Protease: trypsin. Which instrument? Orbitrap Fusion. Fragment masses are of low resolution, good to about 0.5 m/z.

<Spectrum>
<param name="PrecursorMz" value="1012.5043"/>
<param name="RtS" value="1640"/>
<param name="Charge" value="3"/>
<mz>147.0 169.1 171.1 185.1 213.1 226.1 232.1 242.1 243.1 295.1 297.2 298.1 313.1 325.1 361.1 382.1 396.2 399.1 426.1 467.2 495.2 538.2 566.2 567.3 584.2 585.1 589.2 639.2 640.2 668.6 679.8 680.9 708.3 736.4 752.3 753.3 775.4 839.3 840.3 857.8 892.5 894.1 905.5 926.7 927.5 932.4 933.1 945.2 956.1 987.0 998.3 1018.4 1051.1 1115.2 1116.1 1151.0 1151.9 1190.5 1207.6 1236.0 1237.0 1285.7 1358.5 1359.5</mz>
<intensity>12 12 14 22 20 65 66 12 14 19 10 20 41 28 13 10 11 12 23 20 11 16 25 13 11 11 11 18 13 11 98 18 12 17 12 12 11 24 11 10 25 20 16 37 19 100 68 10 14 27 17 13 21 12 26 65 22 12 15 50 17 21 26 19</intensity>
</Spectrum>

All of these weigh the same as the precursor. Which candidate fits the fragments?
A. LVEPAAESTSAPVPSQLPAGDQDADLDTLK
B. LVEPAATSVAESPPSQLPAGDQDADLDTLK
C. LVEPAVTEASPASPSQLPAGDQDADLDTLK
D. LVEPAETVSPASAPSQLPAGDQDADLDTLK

D, which is LVEPAETVSPASAPSQLPAGDQDADLDTLK. Count the b and y ions that match: 13 for A, 13 for B, 14 for C and 16 for D.

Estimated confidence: 0.99
Peak labels: 147.0 is y1; 185.1 is a2; 213.1 is b2; 242.1 is y2-H2O; 243.1 is y2-NH3; 295.1 is y5^2; 361.1 is y3; 589.2 is y5; 639.2 is b6; 679.8 is y13^2; 736.4 is y14^2; 775.4 is y7; 839.3 is b8 or b17^2; 892.5 is y17^2; 926.7 is b9; 927.5 is b9+i; 1018.4 is y9; 1190.5 is y11; 1358.5 is y13; 1359.5 is y13+i